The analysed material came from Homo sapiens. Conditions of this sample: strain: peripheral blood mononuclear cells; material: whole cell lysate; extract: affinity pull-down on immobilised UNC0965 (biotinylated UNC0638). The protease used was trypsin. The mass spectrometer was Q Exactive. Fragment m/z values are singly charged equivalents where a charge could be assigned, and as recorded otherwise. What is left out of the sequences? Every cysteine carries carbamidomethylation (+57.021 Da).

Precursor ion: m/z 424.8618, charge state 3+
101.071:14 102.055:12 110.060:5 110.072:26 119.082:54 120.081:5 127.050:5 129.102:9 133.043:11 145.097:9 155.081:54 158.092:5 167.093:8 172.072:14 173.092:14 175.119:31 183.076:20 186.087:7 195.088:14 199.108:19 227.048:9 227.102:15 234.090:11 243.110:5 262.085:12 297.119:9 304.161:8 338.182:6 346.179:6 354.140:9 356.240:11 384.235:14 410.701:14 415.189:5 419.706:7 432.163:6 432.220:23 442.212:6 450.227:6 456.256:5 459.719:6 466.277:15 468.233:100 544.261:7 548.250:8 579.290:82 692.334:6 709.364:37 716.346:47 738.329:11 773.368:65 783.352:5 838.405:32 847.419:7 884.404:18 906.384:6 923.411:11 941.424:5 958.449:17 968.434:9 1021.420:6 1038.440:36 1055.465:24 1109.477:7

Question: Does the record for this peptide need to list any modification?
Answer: Nope.

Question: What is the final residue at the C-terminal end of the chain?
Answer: R, arginine.

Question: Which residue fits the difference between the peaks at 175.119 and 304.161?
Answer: They sit 129.042 apart, and that matches glutamate (E) (residue mass 129.043).

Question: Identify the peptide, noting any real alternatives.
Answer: EANGQGHFQER
Certainty: 99%

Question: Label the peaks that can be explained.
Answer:
101.07 imm. Q
102.06 a1
110.07 imm. H
120.08 imm. F
158.09 y1-NH3
173.09 a2
175.12 y1
183.08 b2-H2O
243.11 ANG internal
297.12 b3-H2O
304.16 y2
354.14 b4-H2O
415.19 y3-NH3
432.22 y3
442.21 y7-H2O(2+)
579.29 y4
716.35 y5
773.37 y6
884.40 y7-NH3
941.42 y8-NH3
958.45 y8
1055.47 y9-NH3

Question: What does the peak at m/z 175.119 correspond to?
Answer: You are looking at y1 at m/z 175.119, which corresponds to the last residue (R), charge 1+.

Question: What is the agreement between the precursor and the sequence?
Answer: The calculated m/z comes out at 424.8620, for an error of -0.6 ppm.

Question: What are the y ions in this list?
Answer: y1, y2, y3, y4, y5, y6 and y8.